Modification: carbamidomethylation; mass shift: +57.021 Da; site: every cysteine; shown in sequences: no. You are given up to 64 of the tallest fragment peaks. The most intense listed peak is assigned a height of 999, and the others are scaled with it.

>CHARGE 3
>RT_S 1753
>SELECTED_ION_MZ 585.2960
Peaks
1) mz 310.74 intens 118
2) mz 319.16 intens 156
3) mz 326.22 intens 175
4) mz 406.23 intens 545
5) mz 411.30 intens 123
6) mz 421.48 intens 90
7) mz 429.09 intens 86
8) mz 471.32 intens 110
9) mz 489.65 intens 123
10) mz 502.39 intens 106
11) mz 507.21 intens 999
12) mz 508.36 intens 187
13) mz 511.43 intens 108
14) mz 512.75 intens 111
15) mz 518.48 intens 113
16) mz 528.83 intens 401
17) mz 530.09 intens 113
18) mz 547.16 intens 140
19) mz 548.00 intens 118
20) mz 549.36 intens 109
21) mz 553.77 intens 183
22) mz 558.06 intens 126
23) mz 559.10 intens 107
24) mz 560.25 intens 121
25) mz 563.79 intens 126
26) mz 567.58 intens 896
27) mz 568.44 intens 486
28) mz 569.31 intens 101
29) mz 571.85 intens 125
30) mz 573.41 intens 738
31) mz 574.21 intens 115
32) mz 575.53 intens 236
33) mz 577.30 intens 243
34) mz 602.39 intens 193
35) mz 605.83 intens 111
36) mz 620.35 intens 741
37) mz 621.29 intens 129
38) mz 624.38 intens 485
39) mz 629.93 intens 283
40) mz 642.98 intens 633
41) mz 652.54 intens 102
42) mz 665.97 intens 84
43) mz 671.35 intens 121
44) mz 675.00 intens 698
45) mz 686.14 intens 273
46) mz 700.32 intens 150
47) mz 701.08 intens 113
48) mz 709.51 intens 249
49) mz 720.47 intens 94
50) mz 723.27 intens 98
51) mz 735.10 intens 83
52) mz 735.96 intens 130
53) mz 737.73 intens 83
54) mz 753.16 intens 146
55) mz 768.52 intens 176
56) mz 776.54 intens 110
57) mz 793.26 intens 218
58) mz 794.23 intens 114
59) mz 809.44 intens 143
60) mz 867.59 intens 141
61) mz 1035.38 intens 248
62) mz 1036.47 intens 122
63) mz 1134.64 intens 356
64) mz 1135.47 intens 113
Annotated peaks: y6++ at 310.74; y3 at 319.16; y4 at 406.23; b9++ at 489.65; y5 at 507.21; y5 isotope at 508.36; b10++ at 518.48; b5-NH3 at 560.25; b11++ at 567.58; b5 at 577.30; y6 at 620.35; y6 isotope at 621.29; b12++ at 624.38; b13-H2O++ at 665.97; b13++ at 675.00; b14-H2O++ at 709.51; y14++ at 720.47; b10 at 1035.38; b10 isotope at 1036.47; b11 at 1134.64; b11 isotope at 1135.47
Proposed sequence: LSNYVTDNAGVLTSSGR 99%
Modified residues: none | Share of listed intensity explained: 47% | Bonds covered: 8 of 16 | Protein's organism: Mycobacterium tuberculosis | Measured neutral mass: 1752.866 Da | Stretches of unproven order: L1-N3, Y4-V5, T6-A9, S15-R17

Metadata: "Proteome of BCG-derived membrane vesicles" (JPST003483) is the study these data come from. Sample origin: Mycobacterium tuberculosis variant bovis BCG. The proteins were cleaved with trypsin. Which instrument? LTQ Orbitrap Velos Pro. Fragment masses are of low resolution, good to about 0.5 m/z.